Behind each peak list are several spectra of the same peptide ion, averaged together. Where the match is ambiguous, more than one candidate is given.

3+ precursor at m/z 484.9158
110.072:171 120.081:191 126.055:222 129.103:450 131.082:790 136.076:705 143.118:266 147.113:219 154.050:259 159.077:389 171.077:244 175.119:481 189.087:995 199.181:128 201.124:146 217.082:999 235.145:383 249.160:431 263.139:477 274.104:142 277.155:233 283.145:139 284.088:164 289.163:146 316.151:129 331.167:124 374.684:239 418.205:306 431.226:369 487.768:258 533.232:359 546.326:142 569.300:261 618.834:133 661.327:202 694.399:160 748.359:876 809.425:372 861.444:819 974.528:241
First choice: SEVYILSKDEGGR
Confidence: 99%
Lower-ranked matches: n/a
Calculated monoisotopic mass: 1451.7256 Da
Backbone bonds with an ion: 10 of 12
Order not shown by the fragments: S1-E2
Peak identities: 175.119 y1; 289.163 y3; 418.205 y4; 533.232 y5; 661.327 y6; 331.167 y6^2+; 748.359 y7; 374.684 y7^2+; 861.444 y8; 431.226 y8^2+; 974.528 y9; 487.768 y9^2+; 569.300 y10^2+; 618.834 y11^2+; 217.082 b2; 316.151 b3; 189.087 a2; 201.124 internal LS; 235.145 internal VY-CO; 249.160 internal YI-CO; 263.139 internal VY; 277.155 internal YI; 136.076 Y immonium

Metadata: The sample was prepared from Escherichia coli. Fragment ions were generated by HCD.